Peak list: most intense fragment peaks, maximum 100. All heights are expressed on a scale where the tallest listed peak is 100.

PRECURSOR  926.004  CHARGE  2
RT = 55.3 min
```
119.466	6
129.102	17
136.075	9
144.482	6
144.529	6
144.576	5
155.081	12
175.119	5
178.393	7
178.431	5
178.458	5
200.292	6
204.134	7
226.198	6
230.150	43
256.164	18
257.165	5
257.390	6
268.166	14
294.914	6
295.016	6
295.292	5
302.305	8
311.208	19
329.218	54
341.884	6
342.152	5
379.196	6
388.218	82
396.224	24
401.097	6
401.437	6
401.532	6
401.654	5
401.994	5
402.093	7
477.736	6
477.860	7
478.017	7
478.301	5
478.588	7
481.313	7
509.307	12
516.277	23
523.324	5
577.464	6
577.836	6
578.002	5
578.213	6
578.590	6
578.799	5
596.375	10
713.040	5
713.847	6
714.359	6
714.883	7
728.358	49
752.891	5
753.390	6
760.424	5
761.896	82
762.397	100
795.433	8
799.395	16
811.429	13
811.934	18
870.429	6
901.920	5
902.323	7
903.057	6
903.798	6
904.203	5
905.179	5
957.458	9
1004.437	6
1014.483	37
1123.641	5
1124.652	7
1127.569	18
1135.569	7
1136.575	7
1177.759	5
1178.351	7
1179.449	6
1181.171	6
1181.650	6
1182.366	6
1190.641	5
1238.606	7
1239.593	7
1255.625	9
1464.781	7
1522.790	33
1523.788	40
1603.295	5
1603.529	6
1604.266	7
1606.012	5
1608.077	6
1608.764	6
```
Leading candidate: TKVPGIQLGSAAPDGAPSGK
Probability: 0.99
PTMs: none
Formula: C80H135N23O27
Monoisotopic mass: 1849.9898 Da
Matched intensity: 64%
Bonds covered: 12 of 19
Source protein: Uncharacterized protein family, glycosyl hydrolase catalytic domain (A0A0F7SV63)
Protein positions: 307-326
Organism: Phaffia rhodozyma
Neutral mass: 1849.993 Da
Order not shown by the fragments: T1-K2, P4-I6, P13-D14, G15-A16, P17-S18, G19-K20
Peak identities: {"y1-H2O": 129.102, "internal PG": 155.081, "y2": 204.134, "b2": 230.150, "internal PGI": 268.166, "b3-H2O": 311.208, "b3": 329.218, "y4": 388.218, "internal PGIQ": 396.224, "internal PGIQL": 509.307, "y6": 516.277, "b6": 596.375, "y8": 728.358, "y17-H2O++": 752.891, "y17-H2O++ isotope": 753.390, "y17++": 761.896, "y17++ isotope": 762.397, "y9": 799.395, "y18++": 811.429, "y18++ isotope": 811.934, "y10": 870.429, "y11": 957.458, "y12": 1014.483, "b12": 1123.641, "b12 isotope": 1124.652, "y13": 1127.569, "y14-NH3": 1238.606, "y14": 1255.625, "y17": 1522.790, "y17 isotope": 1523.788}

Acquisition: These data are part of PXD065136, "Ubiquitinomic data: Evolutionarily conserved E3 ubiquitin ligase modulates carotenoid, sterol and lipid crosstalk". Species sampled: Phaffia rhodozyma. Enzymatic digestion was performed using trypsin. These are HCD spectra acquired on Q Exactive HF-X.